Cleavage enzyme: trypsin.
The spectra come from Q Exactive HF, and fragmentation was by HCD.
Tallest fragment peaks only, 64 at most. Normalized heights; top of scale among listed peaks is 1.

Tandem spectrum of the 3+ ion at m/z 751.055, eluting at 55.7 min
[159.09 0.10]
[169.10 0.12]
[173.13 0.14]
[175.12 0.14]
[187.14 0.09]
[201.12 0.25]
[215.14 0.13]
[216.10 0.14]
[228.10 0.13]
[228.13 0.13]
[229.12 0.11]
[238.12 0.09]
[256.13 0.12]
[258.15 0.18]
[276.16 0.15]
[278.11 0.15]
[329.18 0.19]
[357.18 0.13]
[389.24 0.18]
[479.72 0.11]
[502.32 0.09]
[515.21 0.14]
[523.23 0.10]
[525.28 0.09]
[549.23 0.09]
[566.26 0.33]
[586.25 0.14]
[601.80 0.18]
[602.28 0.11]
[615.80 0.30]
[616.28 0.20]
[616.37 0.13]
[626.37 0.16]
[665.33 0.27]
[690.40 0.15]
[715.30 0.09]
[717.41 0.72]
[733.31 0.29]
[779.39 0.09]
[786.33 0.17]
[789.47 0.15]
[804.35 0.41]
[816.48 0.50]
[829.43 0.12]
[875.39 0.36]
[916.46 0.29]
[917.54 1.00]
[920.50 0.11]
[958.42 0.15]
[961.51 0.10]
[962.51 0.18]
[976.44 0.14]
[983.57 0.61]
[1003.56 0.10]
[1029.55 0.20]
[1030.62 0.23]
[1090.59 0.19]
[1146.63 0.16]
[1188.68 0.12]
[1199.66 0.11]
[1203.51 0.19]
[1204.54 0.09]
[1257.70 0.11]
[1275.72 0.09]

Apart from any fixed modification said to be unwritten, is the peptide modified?
No, none.

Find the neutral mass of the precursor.
2250.143 Da, from (m/z − 1.00728) × 3.

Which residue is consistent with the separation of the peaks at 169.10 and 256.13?
The gap is 87.03, which matches serine (S), residue mass 87.03.

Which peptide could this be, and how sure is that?
APSAGSDFAATSGTLTVTNLLEK
Match probability: 99%

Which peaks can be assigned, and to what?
{"y2": 276.16, "y3": 389.24, "y4": 502.32, "y5": 616.37, "y6": 717.41, "y7": 816.48, "y8": 917.54, "y9": 1030.62, "y11": 1188.68, "y12": 1275.72, "b2": 169.10, "b3": 256.13, "b7": 586.25, "b8": 733.31, "b9": 804.35, "b10": 875.39, "b11": 976.44, "y2-18": 258.15, "y12-18": 1257.70, "b3-18": 238.12, "b8-18": 715.30, "b9-18": 786.33, "b11-18": 958.42, "a3": 228.13, "int. TV-28": 173.13, "int. TL-28": 187.14, "int. TV": 201.12, "int. TL": 215.14, "int. TN": 216.10, "int. TNL": 329.18, "int. PSAGSD": 515.21}

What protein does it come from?
ATPase family gene 2 protein homolog A (AFG2A, Q8NB90), residues 32 to 54.

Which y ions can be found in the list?
y2, y3, y4, y5, y6, y7, y8, y9, y11 and y12.

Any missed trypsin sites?
No missed sites.

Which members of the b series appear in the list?
b2, b3, b7, b8, b9, b10 and b11.